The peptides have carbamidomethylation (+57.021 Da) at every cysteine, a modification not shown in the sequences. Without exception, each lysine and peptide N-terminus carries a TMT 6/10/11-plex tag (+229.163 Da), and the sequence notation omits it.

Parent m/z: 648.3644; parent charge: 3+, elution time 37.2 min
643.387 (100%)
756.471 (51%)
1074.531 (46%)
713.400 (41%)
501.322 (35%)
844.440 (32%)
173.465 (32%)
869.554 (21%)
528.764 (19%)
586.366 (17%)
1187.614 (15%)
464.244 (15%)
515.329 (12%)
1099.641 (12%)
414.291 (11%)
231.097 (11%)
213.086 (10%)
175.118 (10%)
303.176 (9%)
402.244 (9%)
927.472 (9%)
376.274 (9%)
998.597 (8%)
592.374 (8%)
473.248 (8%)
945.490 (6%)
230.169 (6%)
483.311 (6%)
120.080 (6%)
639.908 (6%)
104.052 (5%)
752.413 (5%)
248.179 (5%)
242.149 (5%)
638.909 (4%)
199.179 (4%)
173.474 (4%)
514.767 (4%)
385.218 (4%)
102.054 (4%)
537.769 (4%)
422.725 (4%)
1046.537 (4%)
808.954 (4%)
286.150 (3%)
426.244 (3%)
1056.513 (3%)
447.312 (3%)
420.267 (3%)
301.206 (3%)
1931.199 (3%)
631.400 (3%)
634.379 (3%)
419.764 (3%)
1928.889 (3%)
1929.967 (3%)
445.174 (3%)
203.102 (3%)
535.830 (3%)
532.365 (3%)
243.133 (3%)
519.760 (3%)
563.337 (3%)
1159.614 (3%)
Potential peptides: {"AISPN(+0.98)MTELIGALVGAR": 0.98}
PTMs: deamidation on N5 | Molecular formula: C82[13C]4H148N21[15N]O26S | Theoretical neutral mass: 1942.0760 Da | Mass error: -2.4 ppm | Matched intensity: 74% | Backbone bonds with an ion: 14 of 16 | Taxon: Chaetomium thermophilum | Neutral mass: 1942.071 Da | Stretches of unproven order: P4-N5, G15-A16
Ions assigned:
643.387 (100%) [y7]
756.471 (51%) [y8]
1074.531 (46%) [b8]
713.400 (41%) [b5]
501.322 (35%) [b3]
844.440 (32%) [b6]
173.465 (32%) [unknown]
869.554 (21%) [y9]
528.764 (19%) [unknown]
586.366 (17%) [y6]
1187.614 (15%) [b9]
464.244 (15%) [unknown]
515.329 (12%) [y5]
1099.641 (12%) [y11]
414.291 (11%) [b2]
231.097 (11%) [TE internal]
213.086 (10%) [PN(+0.98) internal]
175.118 (10%) [y1]
303.176 (9%) [y3]
402.244 (9%) [y4]
927.472 (9%) [b7-H2O]
376.274 (9%) [unknown]
998.597 (8%) [y10]
592.374 (8%) [unknown]
473.248 (8%) [unknown]
945.490 (6%) [b7]
230.169 (6%) [tag ion]
483.311 (6%) [b3-H2O]
120.080 (6%) [unknown]
639.908 (6%) [unknown]
104.052 (5%) [immonium M]
752.413 (5%) [unknown]
248.179 (5%) [unknown]
242.149 (5%) [IGA internal]
638.909 (4%) [unknown]
199.179 (4%) [unknown]
173.474 (4%) [unknown]
514.767 (4%) [unknown]
385.218 (4%) [y4-NH3]
102.054 (4%) [immonium E]
537.769 (4%) [unknown]
422.725 (4%) [unknown]
1046.537 (4%) [a8]
808.954 (4%) [unknown]
286.150 (3%) [y3-NH3]
426.244 (3%) [unknown]
1056.513 (3%) [b8-H2O]
447.312 (3%) [unknown]
420.267 (3%) [unknown]
301.206 (3%) [b1]
1931.199 (3%) [unknown]
631.400 (3%) [unknown]
634.379 (3%) [unknown]
419.764 (3%) [unknown]
1928.889 (3%) [unknown]
1929.967 (3%) [unknown]
445.174 (3%) [PN(+0.98)MT internal]
203.102 (3%) [TE-CO internal]
535.830 (3%) [unknown]
532.365 (3%) [unknown]
243.133 (3%) [EL internal]
519.760 (3%) [unknown]
563.337 (3%) [unknown]
1159.614 (3%) [a9]

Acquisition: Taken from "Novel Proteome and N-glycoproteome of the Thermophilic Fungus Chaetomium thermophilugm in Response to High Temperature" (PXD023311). This sample is of Thermochaetoides thermophila origin. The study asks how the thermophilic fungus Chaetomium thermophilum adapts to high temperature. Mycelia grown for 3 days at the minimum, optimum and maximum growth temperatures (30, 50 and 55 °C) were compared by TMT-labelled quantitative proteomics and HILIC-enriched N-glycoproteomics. Sample details: strain: CGMCC 3.17990; material: mycelium; medium: CCM medium; time: 3 days growth; temperature: 30, 50 and 55 °C mixed in one TMT set; fraction: 5. enzyme=trypsin. Acquisition details: instrument Q Exactive Plus, fragmentation HCD.